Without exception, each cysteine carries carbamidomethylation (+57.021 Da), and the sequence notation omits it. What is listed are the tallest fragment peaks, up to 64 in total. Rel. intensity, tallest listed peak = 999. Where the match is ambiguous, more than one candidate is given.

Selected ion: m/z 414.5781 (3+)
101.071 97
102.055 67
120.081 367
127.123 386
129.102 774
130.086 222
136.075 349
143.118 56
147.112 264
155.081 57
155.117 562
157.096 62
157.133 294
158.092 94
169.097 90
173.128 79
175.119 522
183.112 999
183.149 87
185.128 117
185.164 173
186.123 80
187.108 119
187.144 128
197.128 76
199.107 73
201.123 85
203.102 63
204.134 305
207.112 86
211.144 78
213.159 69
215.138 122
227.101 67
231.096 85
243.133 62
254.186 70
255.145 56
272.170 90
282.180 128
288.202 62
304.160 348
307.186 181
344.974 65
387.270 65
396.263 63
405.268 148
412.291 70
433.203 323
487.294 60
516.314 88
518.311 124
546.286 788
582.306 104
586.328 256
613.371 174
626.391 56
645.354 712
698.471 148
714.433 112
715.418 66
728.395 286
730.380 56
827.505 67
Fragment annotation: y1 (175.119), a2 (157.133), y5 (586.328), b2 (185.128), y1-NH3 (158.092), y2 (272.170), E immonium (102.055), y7 (827.505), y2-NH3 (255.145)
Hits:
#1 LATELKSLNPR 90%
Modified residues: none
Matched intensity: 13%
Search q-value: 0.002
Order taken from the database: L1-A2, T3-E4, L5-K6, S7-N9

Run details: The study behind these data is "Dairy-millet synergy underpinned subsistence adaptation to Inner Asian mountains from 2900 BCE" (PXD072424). Sample origin: Homo sapiens. The digesting enzyme was trypsin. Instrument | Q Exactive HF.